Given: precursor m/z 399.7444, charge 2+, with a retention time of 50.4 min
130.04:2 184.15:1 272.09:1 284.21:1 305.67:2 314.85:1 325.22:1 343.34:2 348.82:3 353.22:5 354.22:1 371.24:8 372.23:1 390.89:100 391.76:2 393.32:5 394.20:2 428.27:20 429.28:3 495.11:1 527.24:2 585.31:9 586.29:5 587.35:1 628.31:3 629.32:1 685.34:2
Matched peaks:
390.89: p-H2O++
428.27: a5+
First choice: LASAIAPR [high]
PTMs: none
Molecular formula: C35H63N11O10
Precursor mass error: -2.1 ppm
Bonds covered: 0 of 7
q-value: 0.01
Observed mass: 797.474 Da
Stretches of unproven order: L1-R8

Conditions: Proteolysis was carried out with trypsin. Mass spectrometer LTQ Orbitrap Velos, fragmentation CID. Expect fragment mass errors of up to 0.5 m/z.